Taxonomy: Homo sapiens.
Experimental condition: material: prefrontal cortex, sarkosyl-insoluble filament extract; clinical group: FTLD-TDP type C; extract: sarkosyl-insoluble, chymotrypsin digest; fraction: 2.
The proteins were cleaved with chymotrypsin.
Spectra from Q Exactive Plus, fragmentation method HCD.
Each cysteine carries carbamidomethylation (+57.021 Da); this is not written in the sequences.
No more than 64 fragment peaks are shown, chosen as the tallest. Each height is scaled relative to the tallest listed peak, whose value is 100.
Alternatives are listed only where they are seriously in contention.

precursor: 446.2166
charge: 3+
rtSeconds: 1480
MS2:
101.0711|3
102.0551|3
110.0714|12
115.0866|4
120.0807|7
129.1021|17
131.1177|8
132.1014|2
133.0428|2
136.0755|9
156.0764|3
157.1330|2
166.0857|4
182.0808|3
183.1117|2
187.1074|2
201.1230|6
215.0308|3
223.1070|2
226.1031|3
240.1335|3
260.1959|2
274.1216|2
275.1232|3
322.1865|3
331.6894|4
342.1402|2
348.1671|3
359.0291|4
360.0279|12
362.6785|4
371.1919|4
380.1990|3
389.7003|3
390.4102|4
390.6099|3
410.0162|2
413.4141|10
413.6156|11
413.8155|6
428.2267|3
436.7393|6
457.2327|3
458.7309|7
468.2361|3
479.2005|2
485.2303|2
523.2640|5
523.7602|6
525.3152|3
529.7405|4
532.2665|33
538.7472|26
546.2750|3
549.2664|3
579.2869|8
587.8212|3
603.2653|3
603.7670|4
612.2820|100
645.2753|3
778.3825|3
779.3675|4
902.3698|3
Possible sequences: {"ICQRAEGAERF": "99%"}
Mass error: -5.5 ppm; Share of listed intensity explained: 43%; Bond coverage: 7 of 10; Organism: Homo sapiens; Order taken from the database: A5-E6, G7-E9
Ion assignments:
101.0711 imm(Q)
102.0551 imm(E)
120.0807 imm(F)
133.0428 imm(C(cam))
166.0857 y1
274.1216 b2
322.1865 y2
468.2361 y8(2+)
523.2640 y9-18(2+)
532.2665 y9(2+)
579.2869 y5
603.7670 y10-17(2+)
612.2820 y10(2+)
779.3675 y7